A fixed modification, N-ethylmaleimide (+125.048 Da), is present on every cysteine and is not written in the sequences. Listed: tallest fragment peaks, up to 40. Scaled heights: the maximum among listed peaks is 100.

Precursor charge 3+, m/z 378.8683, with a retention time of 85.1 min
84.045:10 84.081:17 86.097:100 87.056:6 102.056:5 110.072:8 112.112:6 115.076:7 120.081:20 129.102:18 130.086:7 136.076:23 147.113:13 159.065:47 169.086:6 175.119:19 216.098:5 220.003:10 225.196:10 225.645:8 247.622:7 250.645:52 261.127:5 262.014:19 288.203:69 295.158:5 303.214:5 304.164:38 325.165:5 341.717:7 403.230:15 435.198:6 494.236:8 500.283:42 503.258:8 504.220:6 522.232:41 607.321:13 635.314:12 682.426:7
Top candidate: YRDSLPDIR [confident, 99%]
Calculated mass: 1133.5829 Da
Protein's organism: Drosophila melanogaster
Observed mass: 1133.583 Da
Order taken from the database: Y1-D3
Marked peaks:
* 86.10 = immonium L/I
* 136.08 = immonium Y
* 175.12 = y_1
* 250.65 = y_4^2
* 288.20 = y_2
* 403.23 = y_3
* 435.20 = b_3
* 494.24 = a_4
* 500.28 = y_4
* 504.22 = b_4-H2O
* 522.23 = b_4
* 607.32 = a_5
* 635.31 = b_5

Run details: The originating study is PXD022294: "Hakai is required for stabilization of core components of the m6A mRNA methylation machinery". The sample was taken from Drosophila melanogaster. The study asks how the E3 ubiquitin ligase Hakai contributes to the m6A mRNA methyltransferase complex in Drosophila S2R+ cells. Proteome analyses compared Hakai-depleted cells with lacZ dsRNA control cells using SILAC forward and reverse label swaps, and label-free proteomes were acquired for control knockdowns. Sample details: strain: S2R+; material: cells; genotype: control knockdown (lacZ dsRNA). Enzyme used for proteolysis: trypsin. Spectra were acquired by HCD fragmentation; the instrument was Q Exactive Plus.